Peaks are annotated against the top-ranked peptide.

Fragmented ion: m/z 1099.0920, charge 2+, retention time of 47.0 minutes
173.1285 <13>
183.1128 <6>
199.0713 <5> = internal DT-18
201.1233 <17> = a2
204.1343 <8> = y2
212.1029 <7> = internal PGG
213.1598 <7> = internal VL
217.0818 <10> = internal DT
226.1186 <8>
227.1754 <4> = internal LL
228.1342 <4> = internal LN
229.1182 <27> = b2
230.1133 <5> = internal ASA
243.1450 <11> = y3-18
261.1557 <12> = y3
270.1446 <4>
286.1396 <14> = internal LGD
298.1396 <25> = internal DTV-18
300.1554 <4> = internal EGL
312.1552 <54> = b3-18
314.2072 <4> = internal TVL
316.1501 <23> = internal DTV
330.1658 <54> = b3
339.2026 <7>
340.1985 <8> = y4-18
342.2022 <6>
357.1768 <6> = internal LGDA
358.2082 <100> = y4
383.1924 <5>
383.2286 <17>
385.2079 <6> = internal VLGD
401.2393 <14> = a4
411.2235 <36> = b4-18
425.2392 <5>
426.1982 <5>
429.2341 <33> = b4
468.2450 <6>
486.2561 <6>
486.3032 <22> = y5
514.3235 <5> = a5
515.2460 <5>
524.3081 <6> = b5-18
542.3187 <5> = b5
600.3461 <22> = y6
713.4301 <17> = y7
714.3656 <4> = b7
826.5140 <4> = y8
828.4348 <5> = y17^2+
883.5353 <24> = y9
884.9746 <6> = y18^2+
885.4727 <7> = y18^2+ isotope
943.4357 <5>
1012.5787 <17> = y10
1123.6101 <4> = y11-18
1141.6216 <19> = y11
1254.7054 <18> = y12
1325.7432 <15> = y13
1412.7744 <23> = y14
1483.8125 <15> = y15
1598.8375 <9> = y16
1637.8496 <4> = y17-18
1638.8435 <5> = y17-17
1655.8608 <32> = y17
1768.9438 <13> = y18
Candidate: IDTVLGDASALEEGLLNKPGGK
Confidence in the match: confident, 99%
Modifications: none
Monoisotopic mass: 2196.1638 Da
Explained intensity: 89%
Observed mass: 2196.169 Da
Stretches of unproven order: I1-D2, G21-K22

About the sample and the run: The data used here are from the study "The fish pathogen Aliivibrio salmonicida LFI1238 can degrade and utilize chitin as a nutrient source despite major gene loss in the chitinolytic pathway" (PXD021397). The sample material stems from Aliivibrio salmonicida LFI1238. The study tests whether the fish pathogen Aliivibrio salmonicida LFI1238 can degrade and use chitin despite gene decay in its chitinolytic pathway. Proteomics was done on cultures grown on beta-chitin as the sole carbon source, split into supernatant, cell pellet and substrate-bound fractions, to detect the chitinase and lytic polysaccharide monooxygenases. Cleaved with trypsin. Instrument: Q Exactive; fragmentation: HCD.